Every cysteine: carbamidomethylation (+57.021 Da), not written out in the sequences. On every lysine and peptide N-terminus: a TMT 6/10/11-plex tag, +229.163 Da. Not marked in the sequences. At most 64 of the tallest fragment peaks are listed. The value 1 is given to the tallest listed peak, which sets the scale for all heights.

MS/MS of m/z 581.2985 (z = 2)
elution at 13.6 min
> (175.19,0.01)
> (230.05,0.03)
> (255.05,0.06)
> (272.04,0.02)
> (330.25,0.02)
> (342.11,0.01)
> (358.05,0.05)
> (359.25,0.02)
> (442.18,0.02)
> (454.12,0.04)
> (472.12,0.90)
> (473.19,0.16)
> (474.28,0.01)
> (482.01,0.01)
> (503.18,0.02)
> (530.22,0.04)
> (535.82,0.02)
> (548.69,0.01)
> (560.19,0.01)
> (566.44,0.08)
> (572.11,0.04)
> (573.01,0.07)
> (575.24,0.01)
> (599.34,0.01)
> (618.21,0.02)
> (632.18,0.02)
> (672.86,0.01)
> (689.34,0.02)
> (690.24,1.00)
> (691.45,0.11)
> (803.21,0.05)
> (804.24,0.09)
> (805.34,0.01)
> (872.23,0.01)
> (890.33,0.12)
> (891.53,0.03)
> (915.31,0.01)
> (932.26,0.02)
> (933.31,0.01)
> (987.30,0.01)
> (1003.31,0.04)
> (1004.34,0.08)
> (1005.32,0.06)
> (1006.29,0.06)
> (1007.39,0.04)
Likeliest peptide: QGCDISPR
Confidence in the match: 0.99
Also possible: nothing close
Modified residues: only the fixed ones
Theoretical neutral mass: 1160.5811 Da
Matched intensity: 74%
Neutral mass: 1160.582 Da
Residues whose order the peaks leave open: G2-D4, P7-R8
Peak labels: 690.24 [b4], 472.12 [y4], 473.19 [y4 M+1], 890.33 [b6], 804.24 [y7], 255.05 [y2-NH3], 803.21 [b5], 358.05 [b1], 572.11 [precursor-H2O++], 454.12 [y4-H2O], 891.53 [b6 M+1], 272.04 [y2], 330.25 [a1], 805.34 [y7 M+1]

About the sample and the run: Species in the dataset: Homo sapiens and Mus musculus. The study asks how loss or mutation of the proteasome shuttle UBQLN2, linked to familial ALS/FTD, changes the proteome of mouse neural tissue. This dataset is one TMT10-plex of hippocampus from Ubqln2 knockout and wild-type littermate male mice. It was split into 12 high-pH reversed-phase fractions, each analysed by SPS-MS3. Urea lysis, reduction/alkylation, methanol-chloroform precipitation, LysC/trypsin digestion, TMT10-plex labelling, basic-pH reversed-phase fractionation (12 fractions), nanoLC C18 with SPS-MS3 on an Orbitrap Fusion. Sample conditions: material: hippocampus; tmt channels: Ubqln2 knockout and wild type littermates mixed; method: TMT10-plex SPS-MS3, Orbitrap Fusion; fraction: 7. Proteolysis: trypsin. Peptides were fragmented with CID. Low-resolution MS/MS; allow 0.5 m/z on fragment masses.